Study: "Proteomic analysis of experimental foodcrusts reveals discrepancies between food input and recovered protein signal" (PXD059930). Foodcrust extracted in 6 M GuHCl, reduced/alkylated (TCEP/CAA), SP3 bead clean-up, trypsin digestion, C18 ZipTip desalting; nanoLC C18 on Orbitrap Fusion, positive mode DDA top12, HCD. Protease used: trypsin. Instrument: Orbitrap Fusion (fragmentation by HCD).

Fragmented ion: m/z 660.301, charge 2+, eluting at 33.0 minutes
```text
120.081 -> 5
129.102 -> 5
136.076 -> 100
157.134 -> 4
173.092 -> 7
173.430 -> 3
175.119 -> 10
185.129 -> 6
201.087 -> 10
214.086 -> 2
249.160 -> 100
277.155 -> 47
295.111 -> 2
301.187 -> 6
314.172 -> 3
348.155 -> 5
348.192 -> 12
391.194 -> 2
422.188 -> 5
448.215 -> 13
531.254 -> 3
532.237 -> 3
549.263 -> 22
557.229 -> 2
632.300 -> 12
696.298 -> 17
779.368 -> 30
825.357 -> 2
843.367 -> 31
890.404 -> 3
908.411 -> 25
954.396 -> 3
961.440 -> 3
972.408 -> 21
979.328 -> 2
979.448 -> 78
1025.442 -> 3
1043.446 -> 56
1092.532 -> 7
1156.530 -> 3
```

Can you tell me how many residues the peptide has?
11 residues in total.

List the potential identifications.
YLAEFM(+15.99)TGSER
Conf.: 0.99
Runners-up: none

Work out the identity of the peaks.
a2 at 249.16, Y immonium at 136.08, y9-CH4SO at 979.45, y9 at 1043.45, b2 at 277.16, y7 at 843.37, y7-CH4SO at 779.37, y8-CH4SO at 908.41, y5 at 549.26, y8 at 972.41, y6 at 696.30, y4 at 448.22, y6-CH4SO at 632.30, b3 at 348.19, y1 at 175.12, AE internal at 201.09, y10-CH4SO at 1092.53, AE-CO internal at 173.09, LA internal at 185.13, F immonium at 120.08, y7++ at 422.19, AEF internal at 348.16, LA-CO internal at 157.13, y5-NH3 at 532.24, y5-H2O at 531.25, y8-H2O at 954.40, y9-H2O at 1025.44, LAE internal at 314.17, y10 at 1156.53, y3 at 391.19, FM(+15.99) internal at 295.11, y7-H2O at 825.36

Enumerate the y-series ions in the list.
y1, y3, y4, y5, y6, y7, y8, y9 and y10.

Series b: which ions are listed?
b2 and b3.